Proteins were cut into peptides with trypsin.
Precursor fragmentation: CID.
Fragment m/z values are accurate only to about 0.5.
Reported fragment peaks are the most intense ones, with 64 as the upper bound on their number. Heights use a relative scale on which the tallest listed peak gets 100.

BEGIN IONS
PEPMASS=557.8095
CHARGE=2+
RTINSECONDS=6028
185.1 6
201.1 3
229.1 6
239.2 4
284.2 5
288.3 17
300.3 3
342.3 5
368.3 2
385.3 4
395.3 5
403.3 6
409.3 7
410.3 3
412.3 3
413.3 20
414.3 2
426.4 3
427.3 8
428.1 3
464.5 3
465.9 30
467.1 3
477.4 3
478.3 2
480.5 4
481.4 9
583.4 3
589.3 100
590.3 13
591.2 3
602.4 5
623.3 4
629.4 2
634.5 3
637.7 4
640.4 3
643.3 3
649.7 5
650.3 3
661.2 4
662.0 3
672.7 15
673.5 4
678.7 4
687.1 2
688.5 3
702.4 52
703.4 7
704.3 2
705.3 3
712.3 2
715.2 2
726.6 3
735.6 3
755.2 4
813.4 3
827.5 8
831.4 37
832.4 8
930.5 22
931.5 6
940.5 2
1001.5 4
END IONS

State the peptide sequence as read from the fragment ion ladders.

In neutral form, the 2+ precursor at m/z 557.8095 has a mass of 1113.604 Da.

y-ion series, C-terminus onward, starting at 19.018 (water plus a proton):
y2 288.3: +269.3 = possibly L/I + R (order not shown)
y3 403.3: +115.0 = D
y 589.3: +186.0 = possibly W, or A + D, or E + G, or S + V (order not shown)
y 702.4: +113.1 = L/I
y 831.4: +129.0 = E
y 930.5: +99.1 = V
y 1001.5: +71.0 = A
Mass difference, last y ion to MH+: 113.1 = L/I

b ladder (N-terminus first), start = proton (1.007):
b2 185.1: +184.1 = possibly A + L/I, or P + S (order not shown)
b3 284.2: +99.1 = V
b4 413.3: +129.1 = E
b6 583.4: +170.1 = possibly A + V, or G + L/I (order not shown)
b8 827.5: +244.1 = possibly D + E, or F + P, or L/I + M, or M(+15.99) + P (order not shown)
b9 940.5: +113.0 = L/I
End of the b ladder to MH+ - H2O: 156.1 = R

The complement of y 589.3 lies 57.1 from b 583.4: G
The complement of y 403.3 lies 128.9 from b 583.4: E

Matched peptide: LAVELGEDLR. Calculated mass: 1113.603 Da. The ladders do not distinguish L from I.

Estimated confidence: firm
Assignments:
185.1: b(2)+
284.2: b(3)+
288.3: y(2)+
395.3: b(4)-H2O+
403.3: y(3)+
413.3: b(4)+
414.3: b(4)+ 13C
465.9: y(8)++
583.4: b(6)+
589.3: y(5)+
590.3: y(5)+ 13C
702.4: y(6)+
703.4: y(6)+ 13C
813.4: y(7)-H2O+
827.5: b(8)+
831.4: y(7)+
832.4: y(7)+ 13C
930.5: y(8)+
931.5: y(8)+ 13C
940.5: b(9)+
1001.5: y(9)+